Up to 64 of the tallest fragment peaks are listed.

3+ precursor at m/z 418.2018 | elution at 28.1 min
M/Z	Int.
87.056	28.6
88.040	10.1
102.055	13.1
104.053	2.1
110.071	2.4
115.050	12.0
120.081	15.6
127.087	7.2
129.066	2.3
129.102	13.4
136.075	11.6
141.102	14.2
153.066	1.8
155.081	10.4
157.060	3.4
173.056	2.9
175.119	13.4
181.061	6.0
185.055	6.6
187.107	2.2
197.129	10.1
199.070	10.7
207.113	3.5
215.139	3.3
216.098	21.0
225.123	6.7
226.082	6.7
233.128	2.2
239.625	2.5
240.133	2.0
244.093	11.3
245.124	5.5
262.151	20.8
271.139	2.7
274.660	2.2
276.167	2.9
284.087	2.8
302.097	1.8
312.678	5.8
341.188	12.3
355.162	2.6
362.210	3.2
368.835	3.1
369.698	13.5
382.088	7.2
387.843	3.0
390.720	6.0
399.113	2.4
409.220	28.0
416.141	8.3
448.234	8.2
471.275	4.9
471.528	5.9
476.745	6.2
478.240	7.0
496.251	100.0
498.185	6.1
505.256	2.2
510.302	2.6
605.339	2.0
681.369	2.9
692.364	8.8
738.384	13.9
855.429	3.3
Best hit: NEGDVK[+114.0429]SFSR [secure]
Chemical formula: C51H81N17O20
Error: -0.6 ppm
Matched intensity: 61%
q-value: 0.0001
Source protein: Induced myeloid leukemia cell differentiation protein Mcl-1 homolog (Mcl1, P97287)
Protein positions: 220-229
Species: Mus musculus
Observed mass: 1251.584 Da
Identified fragments: 87.06: a1 | 88.04: D immonium | 102.06: E immonium | 120.08: F immonium | 173.06: internal GD | 175.12: y1 | 216.10: a2 | 226.08: b2-H2O | 239.63: y4-H2O²⁺ | 244.09: b2 | 245.12: y2-NH3 | 262.15: y2 | 284.09: b3-NH3 | 302.10: internal EGD | 369.70: y5²⁺ | 399.11: b4-NH3 | 409.22: y3 | 416.14: b4 | 476.75: y7²⁺ | 478.24: y4-H2O | 496.25: y4 | 498.19: b5-NH3 | 505.26: y8²⁺ | 738.38: y5

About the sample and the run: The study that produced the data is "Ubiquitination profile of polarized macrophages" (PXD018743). The sample was prepared from Mus musculus. Conditions of this sample: material: macrophages; treatment: vehicle (PBS); extract: K-ε-GG ubiquitin remnant peptide enrichment. enzyme=trypsin. How were the spectra acquired? On Q Exactive, using HCD.